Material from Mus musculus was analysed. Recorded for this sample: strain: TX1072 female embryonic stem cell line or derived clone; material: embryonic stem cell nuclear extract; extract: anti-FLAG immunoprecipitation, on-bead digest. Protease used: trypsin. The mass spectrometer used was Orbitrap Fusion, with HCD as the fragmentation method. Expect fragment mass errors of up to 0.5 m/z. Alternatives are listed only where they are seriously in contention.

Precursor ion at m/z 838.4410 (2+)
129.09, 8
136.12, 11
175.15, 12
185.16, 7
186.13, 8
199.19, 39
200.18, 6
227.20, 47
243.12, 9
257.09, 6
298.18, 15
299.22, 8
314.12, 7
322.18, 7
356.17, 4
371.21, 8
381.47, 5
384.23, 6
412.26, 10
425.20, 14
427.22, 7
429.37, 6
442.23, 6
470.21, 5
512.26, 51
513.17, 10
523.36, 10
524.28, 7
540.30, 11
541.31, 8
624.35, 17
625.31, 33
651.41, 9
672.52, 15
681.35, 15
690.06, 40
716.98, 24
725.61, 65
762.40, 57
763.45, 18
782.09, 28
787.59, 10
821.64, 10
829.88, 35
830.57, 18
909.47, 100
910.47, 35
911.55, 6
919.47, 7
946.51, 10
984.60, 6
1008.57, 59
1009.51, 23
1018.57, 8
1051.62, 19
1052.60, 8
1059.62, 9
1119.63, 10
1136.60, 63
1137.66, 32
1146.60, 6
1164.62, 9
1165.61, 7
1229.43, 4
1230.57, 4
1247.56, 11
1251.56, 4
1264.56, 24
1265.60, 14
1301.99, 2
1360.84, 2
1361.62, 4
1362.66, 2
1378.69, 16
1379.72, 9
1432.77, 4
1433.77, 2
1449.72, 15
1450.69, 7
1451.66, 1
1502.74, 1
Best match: LLANQQVFHISCFR
Confidence: very high
Modifications: none | Chemical formula: C76H118N22O19S | Calculated monoisotopic mass: 1674.8664 Da | Intensity explained: 77% | Bonds covered: 13 of 13 | Protein match: LIM domain and actin-binding protein 1 (Lima1, Q9ERG0) | Position in protein: 401-414 | Residues the ladder does not order: none
Explained peaks:
| m/z | ion |
|---|---|
| 175.15 | y1 |
| 199.19 | a2 |
| 227.20 | b2 |
| 298.18 | b3 |
| 322.18 | y2 |
| 384.23 | a4 |
| 412.26 | b4 |
| 425.20 | y3 |
| 512.26 | y4 |
| 513.17 | y4 M+1 |
| 523.36 | b5-NH3 |
| 540.30 | b5 |
| 625.31 | y5 |
| 651.41 | b6-NH3 |
| 690.06 | y11++ |
| 725.61 | y12++ |
| 762.40 | y6 |
| 763.45 | y6 M+1 |
| 782.09 | y13++ |
| 829.88 | prec-H2O++ |
| 909.47 | y7 |
| 910.47 | y7 M+1 |
| 1008.57 | y8 |
| 1009.51 | y8 M+1 |
| 1051.62 | b9 |
| 1052.60 | b9 M+1 |
| 1119.63 | y9-NH3 |
| 1136.60 | y9 |
| 1137.66 | y9 M+1 |
| 1146.60 | b10-H2O |
| 1164.62 | b10 |
| 1165.61 | b10 M+1 |
| 1247.56 | y10-NH3 |
| 1264.56 | y10 |
| 1265.60 | y10 M+1 |
| 1361.62 | y11-NH3 |
| 1362.66 | y11-NH3 M+1 |
| 1378.69 | y11 |
| 1379.72 | y11 M+1 |
| 1432.77 | y12-NH3 |
| 1433.77 | y12-NH3 M+1 |
| 1449.72 | y12 |
| 1450.69 | y12 M+1 |